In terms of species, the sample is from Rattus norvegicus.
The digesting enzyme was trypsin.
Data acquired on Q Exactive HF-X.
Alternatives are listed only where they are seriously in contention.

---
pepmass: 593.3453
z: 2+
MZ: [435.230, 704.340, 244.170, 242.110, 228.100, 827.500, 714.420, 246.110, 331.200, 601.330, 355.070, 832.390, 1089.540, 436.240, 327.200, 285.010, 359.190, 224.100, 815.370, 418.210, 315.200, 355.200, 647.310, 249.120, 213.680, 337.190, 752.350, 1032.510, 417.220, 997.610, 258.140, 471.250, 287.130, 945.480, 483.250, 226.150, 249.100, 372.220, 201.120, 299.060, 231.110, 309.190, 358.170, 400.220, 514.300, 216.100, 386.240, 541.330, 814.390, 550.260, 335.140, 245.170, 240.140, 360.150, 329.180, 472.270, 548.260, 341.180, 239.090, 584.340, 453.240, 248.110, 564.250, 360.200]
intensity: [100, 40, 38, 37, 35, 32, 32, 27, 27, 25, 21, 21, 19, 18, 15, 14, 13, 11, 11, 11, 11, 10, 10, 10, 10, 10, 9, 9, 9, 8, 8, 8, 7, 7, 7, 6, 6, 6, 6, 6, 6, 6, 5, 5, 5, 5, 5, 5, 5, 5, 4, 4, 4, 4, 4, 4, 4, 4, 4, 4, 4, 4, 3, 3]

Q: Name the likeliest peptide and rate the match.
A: TSGIILSQAAPK (confidence 99%)

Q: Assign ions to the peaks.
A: 228.100: b3-H2O, 244.170: y2, 246.110: b3, 315.200: y3, 329.180: internal-LSQ, 331.200: a4, 341.180: b4-H2O, 358.170: internal-SQAA, 359.190: b4, 386.240: y4, 400.220: internal-LSQA, 472.270: b5, 514.300: y5, 584.340: precursor-H2O^2, 601.330: y6, 714.420: y7, 827.500: y8, 997.610: y10